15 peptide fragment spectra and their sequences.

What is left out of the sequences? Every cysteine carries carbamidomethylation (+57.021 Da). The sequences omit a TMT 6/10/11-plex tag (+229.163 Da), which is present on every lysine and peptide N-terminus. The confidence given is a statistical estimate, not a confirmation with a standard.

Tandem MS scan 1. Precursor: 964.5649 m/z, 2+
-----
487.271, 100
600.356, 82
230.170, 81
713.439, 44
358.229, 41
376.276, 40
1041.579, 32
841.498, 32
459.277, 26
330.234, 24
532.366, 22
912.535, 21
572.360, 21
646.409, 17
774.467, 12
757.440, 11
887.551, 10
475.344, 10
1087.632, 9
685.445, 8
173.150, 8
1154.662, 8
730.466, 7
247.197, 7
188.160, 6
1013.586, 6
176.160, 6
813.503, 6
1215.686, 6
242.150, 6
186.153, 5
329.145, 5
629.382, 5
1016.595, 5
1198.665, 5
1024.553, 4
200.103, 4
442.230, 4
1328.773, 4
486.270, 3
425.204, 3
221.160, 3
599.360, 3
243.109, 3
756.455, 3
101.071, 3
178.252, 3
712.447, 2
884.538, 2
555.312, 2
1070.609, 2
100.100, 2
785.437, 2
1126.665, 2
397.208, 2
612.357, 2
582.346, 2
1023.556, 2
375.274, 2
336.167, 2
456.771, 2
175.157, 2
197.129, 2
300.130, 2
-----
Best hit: QELIQAEIQNGVK
Chance of being right: 0.99
Calculated monoisotopic mass: 1927.1144 Da; Precursor mass error: +0.4 ppm; Intensity explained: 90%; Bond coverage: 12 of 12; Order not shown by the fragments: none
Peak assignments: 101.071 immonium Q; 200.103 QA internal; 230.170 tag ion; 242.150 IQ internal; 243.109 QN internal; 300.130 QNG internal; 329.145 QAE internal; 330.234 a1; 358.229 b1; 376.276 y1; 442.230 IQAE internal; 459.277 a2; 475.344 y2; 487.271 b2; 532.366 y3; 572.360 a3; 582.346 b3-H2O; 600.356 b3; 629.382 y4-NH3; 646.409 y4; 685.445 a4; 713.439 b4; 757.440 y5-NH3; 774.467 y5; 813.503 a5; 841.498 b5; 884.538 a6; 887.551 y6; 912.535 b6; 1013.586 a7; 1016.595 y7; 1024.553 b7-NH3; 1041.579 b7; 1070.609 y8-NH3; 1087.632 y8; 1126.665 a8; 1154.662 b8; 1198.665 y9-NH3; 1215.686 y9; 1328.773 y10

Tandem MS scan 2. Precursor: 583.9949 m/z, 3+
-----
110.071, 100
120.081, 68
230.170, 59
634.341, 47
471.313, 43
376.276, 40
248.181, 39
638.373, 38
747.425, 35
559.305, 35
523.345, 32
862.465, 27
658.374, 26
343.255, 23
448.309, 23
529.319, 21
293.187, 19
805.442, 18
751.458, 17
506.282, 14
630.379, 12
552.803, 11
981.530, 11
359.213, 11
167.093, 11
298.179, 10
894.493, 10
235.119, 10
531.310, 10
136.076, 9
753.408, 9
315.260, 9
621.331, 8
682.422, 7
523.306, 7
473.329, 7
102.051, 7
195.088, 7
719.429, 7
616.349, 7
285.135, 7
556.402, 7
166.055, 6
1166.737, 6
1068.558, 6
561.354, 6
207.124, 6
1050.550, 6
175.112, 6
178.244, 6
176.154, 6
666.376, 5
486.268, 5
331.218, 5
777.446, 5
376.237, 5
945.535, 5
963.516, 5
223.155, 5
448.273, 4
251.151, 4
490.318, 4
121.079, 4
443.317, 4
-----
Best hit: GSGQVFGHLDFK
Chance of being right: 0.99
Calculated monoisotopic mass: 1748.9615 Da; Precursor mass error: +0.8 ppm; Intensity explained: 50%; Bond coverage: 8 of 11; Order not shown by the fragments: G1-Q4
Peak assignments: 110.071 immonium H; 120.081 immonium F; 167.093 GH-CO internal; 195.088 GH internal; 223.155 HL-CO internal; 230.170 tag ion; 251.151 HL internal; 376.276 y1; 523.345 y2; 531.310 a4; 559.305 b4; 630.379 a5; 638.373 y3; 658.374 b5; 751.458 y4; 777.446 a6; 805.442 b6; 862.465 b7; 945.535 y6

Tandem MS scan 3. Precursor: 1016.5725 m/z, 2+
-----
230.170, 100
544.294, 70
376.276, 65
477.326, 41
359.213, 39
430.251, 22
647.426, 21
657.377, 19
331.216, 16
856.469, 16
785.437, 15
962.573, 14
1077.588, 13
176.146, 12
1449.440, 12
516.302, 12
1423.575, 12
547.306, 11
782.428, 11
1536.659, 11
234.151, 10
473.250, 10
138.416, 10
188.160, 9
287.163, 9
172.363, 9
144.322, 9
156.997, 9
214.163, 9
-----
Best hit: EANIQAVDSEVGLTK
Chance of being right: 0.99
Calculated monoisotopic mass: 2031.1254 Da; Precursor mass error: +2.5 ppm; Intensity explained: 75%; Bond coverage: 11 of 14; Order not shown by the fragments: S9-V11, G12-L13
Peak assignments: 230.170 tag ion; 331.216 a1; 359.213 b1; 376.276 y1; 430.251 b2; 477.326 y2; 516.302 a3; 544.294 b3; 647.426 y4; 657.377 b4; 785.437 b5; 856.469 b6; 962.573 y7; 1077.588 y8

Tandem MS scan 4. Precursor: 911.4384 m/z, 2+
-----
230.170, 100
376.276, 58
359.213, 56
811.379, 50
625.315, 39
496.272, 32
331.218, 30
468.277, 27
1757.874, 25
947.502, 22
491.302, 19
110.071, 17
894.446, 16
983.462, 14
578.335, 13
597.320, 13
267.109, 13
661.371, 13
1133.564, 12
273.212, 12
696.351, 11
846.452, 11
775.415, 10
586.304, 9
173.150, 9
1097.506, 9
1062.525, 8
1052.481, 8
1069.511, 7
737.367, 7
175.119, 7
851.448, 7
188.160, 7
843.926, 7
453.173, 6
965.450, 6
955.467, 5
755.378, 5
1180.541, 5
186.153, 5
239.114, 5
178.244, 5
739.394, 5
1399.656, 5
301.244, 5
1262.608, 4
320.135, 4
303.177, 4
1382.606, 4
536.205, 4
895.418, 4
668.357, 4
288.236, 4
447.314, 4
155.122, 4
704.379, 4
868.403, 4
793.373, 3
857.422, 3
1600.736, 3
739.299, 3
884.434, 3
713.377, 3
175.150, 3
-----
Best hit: EHEADTANM(ox)SDK
Chance of being right: 0.99
Calculated monoisotopic mass: 1820.8616 Da; Precursor mass error: +0.3 ppm; Intensity explained: 76%; Bond coverage: 10 of 11; Order not shown by the fragments: T6-A7
Peak assignments: 110.071 immonium H; 230.170 tag ion; 239.114 HE-CO internal; 267.109 HE internal; 331.218 a1; 359.213 b1; 376.276 y1; 453.173 HEAD internal; 468.277 a2; 491.302 y2; 496.272 b2; 578.335 y3; 597.320 a3; 625.315 b3; 661.371 y4-CH4SO; 668.357 a4; 696.351 b4; 775.415 y5-CH4SO; 793.373 b5-H2O; 811.379 b5; 846.452 y6-CH4SO; 947.502 y7-CH4SO; 955.467 a7; 965.450 b7-H2O; 983.462 b7; 1062.525 y8-CH4SO; 1069.511 a8; 1097.506 b8; 1133.564 y9-CH4SO; 1180.541 y9-NH3; 1262.608 y10-CH4SO; 1382.606 b11-CH4SO

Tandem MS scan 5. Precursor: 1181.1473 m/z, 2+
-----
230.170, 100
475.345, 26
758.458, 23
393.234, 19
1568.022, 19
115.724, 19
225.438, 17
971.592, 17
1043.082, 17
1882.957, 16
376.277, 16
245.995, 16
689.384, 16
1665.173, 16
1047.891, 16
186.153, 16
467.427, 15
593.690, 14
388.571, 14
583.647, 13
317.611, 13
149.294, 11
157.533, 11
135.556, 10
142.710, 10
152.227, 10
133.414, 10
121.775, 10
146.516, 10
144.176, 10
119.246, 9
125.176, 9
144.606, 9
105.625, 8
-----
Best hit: YPQAPVIM(ox)GNTSVGPEVK
Chance of being right: 0.90
Calculated monoisotopic mass: 2360.2816 Da; Precursor mass error: -0.6 ppm; Intensity explained: 36%; Bond coverage: 5 of 17; Order not shown by the fragments: P2-A4, P5-V13, G14-E16
Peak assignments: 230.170 tag ion; 376.277 y1; 393.234 b1; 475.345 y2; 689.384 b4; 758.458 y5

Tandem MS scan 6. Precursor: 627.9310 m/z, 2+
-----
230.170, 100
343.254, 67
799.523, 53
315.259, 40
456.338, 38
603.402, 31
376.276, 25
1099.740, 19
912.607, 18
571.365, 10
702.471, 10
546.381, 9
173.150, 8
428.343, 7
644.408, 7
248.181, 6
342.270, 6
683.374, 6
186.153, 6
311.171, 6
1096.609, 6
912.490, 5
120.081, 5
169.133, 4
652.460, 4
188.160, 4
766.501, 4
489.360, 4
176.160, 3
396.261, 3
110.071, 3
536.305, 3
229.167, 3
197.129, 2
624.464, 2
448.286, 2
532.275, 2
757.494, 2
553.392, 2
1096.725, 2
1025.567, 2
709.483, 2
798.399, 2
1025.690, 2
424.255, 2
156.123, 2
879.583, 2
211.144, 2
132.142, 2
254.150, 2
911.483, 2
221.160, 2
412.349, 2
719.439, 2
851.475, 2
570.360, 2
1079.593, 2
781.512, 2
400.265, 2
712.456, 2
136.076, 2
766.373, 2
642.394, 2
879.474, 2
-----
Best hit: ILPVGGIK
Chance of being right: 0.99
Calculated monoisotopic mass: 1253.8477 Da; Precursor mass error: -0.2 ppm; Intensity explained: 75%; Bond coverage: 7 of 7; Order not shown by the fragments: none
Peak assignments: 169.133 PV-CO internal; 197.129 PV internal; 211.144 LP internal; 230.170 tag ion; 254.150 PVG internal; 311.171 PVGG internal; 315.259 a1; 343.254 b1; 376.276 y1; 400.265 y6 2+; 424.255 PVGGI internal; 428.343 a2; 456.338 b2; 489.360 y2; 546.381 y3; 553.392 b3; 603.402 y4; 624.464 a4; 652.460 b4; 702.471 y5; 709.483 b5; 766.501 b6; 799.523 y6; 879.583 b7; 912.607 y7

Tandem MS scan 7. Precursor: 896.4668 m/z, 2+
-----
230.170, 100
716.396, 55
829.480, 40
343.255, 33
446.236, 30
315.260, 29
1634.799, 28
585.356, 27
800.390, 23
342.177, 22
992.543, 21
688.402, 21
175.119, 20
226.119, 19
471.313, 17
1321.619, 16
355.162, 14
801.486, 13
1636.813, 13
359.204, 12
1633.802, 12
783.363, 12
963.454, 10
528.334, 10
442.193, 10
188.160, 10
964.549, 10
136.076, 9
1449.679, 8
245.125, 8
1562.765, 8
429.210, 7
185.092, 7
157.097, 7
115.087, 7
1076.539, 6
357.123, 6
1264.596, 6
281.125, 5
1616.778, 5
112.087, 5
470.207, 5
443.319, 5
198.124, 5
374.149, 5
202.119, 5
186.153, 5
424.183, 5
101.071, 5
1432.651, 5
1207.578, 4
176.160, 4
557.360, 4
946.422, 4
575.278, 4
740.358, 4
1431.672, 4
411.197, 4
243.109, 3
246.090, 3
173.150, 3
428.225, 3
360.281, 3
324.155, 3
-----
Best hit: LQGHFHCVGPASPR
Chance of being right: 0.90
Calculated monoisotopic mass: 1790.9201 Da; Precursor mass error: -0.6 ppm; Intensity explained: 40%; Bond coverage: 5 of 13; Order not shown by the fragments: H4-A11, S12-P13
Peak assignments: 101.071 immonium Q; 112.087 immonium R-NH3; 175.119 y1; 226.119 GPA internal; 230.170 tag ion; 315.260 a1; 342.177 y3-NH3; 343.255 b1; 359.204 y3; 443.319 a2; 471.313 b2; 528.334 b3; 963.454 y9-NH3; 1264.596 y11; 1321.619 y12; 1431.672 y13-H2O; 1432.651 y13-NH3; 1449.679 y13

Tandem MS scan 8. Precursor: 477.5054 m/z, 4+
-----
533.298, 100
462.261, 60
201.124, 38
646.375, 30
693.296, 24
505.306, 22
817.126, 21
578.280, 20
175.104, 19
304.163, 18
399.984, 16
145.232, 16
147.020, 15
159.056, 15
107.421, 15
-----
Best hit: TMALVDIQLDHHER
Chance of being right: 0.90
Calculated monoisotopic mass: 1905.9934 Da; Precursor mass error: -0.5 ppm; Intensity explained: 58%; Bond coverage: 5 of 13; Order not shown by the fragments: T1-M2, V5-D10, E13-R14
Peak assignments: 304.163 y2; 462.261 b2; 505.306 a3; 533.298 b3; 578.280 y4; 646.375 b4

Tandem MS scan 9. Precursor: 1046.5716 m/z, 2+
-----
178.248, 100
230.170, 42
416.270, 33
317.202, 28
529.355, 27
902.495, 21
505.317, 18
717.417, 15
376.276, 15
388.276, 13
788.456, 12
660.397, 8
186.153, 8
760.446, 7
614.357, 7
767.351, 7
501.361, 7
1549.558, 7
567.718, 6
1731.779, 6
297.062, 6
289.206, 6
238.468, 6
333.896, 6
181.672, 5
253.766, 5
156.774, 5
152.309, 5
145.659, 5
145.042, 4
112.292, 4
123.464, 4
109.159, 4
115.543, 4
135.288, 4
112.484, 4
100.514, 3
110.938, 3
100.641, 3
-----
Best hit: SVASLFDAFHAGFHK
Chance of being right: 0.90
Calculated monoisotopic mass: 2091.1307 Da; Precursor mass error: -1.0 ppm; Intensity explained: 36%; Bond coverage: 6 of 14; Order not shown by the fragments: A3-H10, F13-H14
Peak assignments: 230.170 tag ion; 289.206 a1; 317.202 b1; 376.276 y1; 388.276 a2; 416.270 b2; 660.397 y3; 717.417 y4; 788.456 y5

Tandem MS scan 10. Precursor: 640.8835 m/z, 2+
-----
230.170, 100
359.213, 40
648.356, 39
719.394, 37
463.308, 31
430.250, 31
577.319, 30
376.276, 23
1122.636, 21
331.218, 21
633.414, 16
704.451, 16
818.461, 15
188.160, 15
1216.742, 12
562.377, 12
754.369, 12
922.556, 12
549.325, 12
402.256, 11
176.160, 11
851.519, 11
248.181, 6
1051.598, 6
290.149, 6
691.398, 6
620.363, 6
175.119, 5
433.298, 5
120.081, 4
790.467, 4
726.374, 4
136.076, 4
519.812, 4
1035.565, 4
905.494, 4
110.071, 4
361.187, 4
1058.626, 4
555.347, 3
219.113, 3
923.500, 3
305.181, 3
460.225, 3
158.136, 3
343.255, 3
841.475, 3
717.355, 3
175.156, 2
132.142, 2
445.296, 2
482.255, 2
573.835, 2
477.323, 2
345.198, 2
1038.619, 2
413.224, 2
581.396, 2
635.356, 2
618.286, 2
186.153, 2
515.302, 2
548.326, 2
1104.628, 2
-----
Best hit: EAFAAVSK
Chance of being right: 0.99
Calculated monoisotopic mass: 1279.7542 Da; Precursor mass error: -1.4 ppm; Intensity explained: 74%; Bond coverage: 7 of 7; Order not shown by the fragments: none
Peak assignments: 120.081 immonium F; 219.113 AF internal; 230.170 tag ion; 290.149 AFA internal; 331.218 a1; 359.213 b1; 361.187 AFAA internal; 376.276 y1; 402.256 a2; 430.250 b2; 445.296 y2-H2O; 463.308 y2; 549.325 a3; 562.377 y3; 577.319 b3; 620.363 a4; 633.414 y4; 648.356 b4; 691.398 a5; 704.451 y5; 719.394 b5; 790.467 a6; 818.461 b6; 851.519 y6; 905.494 b7; 922.556 y7

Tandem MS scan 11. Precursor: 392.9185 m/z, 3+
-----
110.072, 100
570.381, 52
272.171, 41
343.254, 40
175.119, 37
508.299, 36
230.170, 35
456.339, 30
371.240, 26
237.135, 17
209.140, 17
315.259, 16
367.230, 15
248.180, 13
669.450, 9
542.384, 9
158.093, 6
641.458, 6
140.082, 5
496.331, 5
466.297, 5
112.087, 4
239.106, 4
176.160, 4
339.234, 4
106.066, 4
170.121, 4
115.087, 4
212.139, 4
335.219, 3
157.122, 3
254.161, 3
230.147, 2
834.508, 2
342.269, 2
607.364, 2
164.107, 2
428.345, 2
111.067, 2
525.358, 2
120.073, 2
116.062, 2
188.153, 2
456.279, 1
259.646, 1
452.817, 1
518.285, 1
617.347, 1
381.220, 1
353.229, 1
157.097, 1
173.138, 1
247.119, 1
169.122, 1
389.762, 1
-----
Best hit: ILNVHVPR
Chance of being right: 0.99
Calculated monoisotopic mass: 1175.7342 Da; Precursor mass error: -0.4 ppm; Intensity explained: 82%; Bond coverage: 7 of 7; Order not shown by the fragments: none
Peak assignments: 110.072 immonium H; 112.087 immonium R-NH3; 158.093 y1-NH3; 175.119 y1; 209.140 VH-CO internal; 230.170 tag ion; 237.135 VH internal; 254.161 y2-H2O; 272.171 y2; 315.259 a1; 343.254 b1; 353.229 y3-H2O; 371.240 y3; 428.345 a2; 456.339 b2; 508.299 y4; 542.384 a3; 570.381 b3; 607.364 y5; 641.458 a4; 669.450 b4

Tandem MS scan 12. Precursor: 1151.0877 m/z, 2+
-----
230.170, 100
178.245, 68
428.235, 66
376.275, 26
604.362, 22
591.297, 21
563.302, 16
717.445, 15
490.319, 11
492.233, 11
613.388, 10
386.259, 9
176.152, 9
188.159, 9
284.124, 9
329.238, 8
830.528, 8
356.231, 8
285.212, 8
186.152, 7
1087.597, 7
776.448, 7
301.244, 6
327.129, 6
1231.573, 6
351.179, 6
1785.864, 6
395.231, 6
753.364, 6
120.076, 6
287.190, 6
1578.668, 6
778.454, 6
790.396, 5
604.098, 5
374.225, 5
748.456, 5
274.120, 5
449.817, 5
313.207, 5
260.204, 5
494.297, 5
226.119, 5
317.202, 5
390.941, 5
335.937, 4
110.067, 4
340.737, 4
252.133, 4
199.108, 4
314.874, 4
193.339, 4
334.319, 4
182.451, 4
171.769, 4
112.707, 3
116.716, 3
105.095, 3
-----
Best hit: M(ox)DYPEM(ox)GLCIIINNK
Chance of being right: 0.90
Calculated monoisotopic mass: 2300.1620 Da; Precursor mass error: -0.5 ppm; Intensity explained: 44%; Bond coverage: 6 of 14; Order not shown by the fragments: M1-D2, Y3-I10
Peak assignments: 230.170 tag ion; 376.275 y1; 428.235 b2-CH4SO; 490.319 y2; 492.233 b2; 591.297 b3-CH4SO; 604.362 y3; 717.445 y4; 830.528 y5

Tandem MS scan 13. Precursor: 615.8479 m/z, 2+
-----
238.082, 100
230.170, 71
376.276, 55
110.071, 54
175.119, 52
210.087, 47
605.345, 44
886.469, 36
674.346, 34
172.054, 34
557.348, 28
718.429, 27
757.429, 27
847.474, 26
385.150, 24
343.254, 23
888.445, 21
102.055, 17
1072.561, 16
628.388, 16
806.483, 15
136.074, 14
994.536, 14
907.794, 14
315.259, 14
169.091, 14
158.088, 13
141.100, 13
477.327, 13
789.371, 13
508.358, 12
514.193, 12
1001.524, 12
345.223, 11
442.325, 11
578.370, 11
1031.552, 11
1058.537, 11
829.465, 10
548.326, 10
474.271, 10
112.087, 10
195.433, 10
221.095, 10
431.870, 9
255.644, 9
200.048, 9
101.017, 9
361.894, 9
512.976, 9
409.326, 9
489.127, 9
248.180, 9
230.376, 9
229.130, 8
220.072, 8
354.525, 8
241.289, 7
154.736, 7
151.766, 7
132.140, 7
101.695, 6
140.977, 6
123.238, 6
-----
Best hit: LVDAEEVAR
Chance of being right: 0.99
Calculated monoisotopic mass: 1229.6819 Da; Precursor mass error: -0.5 ppm; Intensity explained: 34%; Bond coverage: 7 of 8; Order not shown by the fragments: V7-A8
Peak assignments: 102.055 immonium E; 112.087 immonium R-NH3; 175.119 y1; 229.130 y2-NH3; 230.170 tag ion; 315.259 a1; 343.254 b1; 345.223 y3; 442.325 b2; 474.271 y4; 557.348 b3; 628.388 b4; 674.346 y6; 757.429 b5; 789.371 y7; 886.469 b6; 888.445 y8

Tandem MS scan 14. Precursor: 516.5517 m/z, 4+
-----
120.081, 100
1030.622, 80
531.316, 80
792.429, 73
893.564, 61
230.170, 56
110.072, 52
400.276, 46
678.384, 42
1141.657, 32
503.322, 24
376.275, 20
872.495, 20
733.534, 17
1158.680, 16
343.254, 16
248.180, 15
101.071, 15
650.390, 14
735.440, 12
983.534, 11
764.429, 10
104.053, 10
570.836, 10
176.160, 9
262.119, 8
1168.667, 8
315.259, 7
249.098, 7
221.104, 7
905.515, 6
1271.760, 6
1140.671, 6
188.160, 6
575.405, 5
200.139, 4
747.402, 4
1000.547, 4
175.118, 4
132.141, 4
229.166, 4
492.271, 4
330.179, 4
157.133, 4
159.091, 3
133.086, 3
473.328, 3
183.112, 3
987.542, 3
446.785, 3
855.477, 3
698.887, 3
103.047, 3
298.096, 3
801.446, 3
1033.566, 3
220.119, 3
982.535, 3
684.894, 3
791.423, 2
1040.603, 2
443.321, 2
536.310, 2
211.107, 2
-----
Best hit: LGMFNIQHCKK
Chance of being right: 0.99
Calculated monoisotopic mass: 2062.1788 Da; Precursor mass error: -0.6 ppm; Intensity explained: 80%; Bond coverage: 10 of 10; Order not shown by the fragments: none
Peak assignments: 101.071 immonium Q; 104.053 immonium M; 110.072 immonium H; 120.081 immonium F; 230.170 tag ion; 262.119 FN internal; 298.096 HC internal; 315.259 a1; 343.254 b1; 376.275 y1; 400.276 b2; 503.322 a3; 531.316 b3; 650.390 a4; 678.384 b4; 684.894 y7-NH3 2+; 733.534 y2; 764.429 a5; 792.429 b5; 893.564 y3; 905.515 b6; 1030.622 y4; 1033.566 b7; 1141.657 y5-NH3; 1158.680 y5; 1271.760 y6

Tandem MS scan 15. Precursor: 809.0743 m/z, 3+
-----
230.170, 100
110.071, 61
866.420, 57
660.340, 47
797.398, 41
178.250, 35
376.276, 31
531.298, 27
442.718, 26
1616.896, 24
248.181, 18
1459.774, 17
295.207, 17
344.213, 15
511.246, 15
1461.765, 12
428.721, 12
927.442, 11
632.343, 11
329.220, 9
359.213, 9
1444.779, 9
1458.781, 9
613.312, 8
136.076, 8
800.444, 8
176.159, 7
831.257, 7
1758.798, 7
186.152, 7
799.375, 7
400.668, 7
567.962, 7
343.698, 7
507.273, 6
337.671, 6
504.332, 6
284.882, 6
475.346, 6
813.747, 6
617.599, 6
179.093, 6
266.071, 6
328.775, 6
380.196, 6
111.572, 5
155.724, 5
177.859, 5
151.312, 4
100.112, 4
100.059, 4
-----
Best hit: VSDEHSLFATCSNDGTVK
Chance of being right: 0.90
Calculated monoisotopic mass: 2424.1997 Da; Precursor mass error: +0.6 ppm; Intensity explained: 52%; Bond coverage: 6 of 17; Order not shown by the fragments: V1-D3, L7-T16
Peak assignments: 110.071 immonium H; 230.170 tag ion; 376.276 y1; 442.718 b6 2+; 475.346 y2; 531.298 b3; 632.343 a4; 660.340 b4; 797.398 b5; 866.420 b6-H2O

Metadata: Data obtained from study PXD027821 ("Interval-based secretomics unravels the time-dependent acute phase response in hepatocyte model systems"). Organism(s): Homo sapiens. The protein sample was treated with trypsin for digestion. MS instrument: Q Exactive.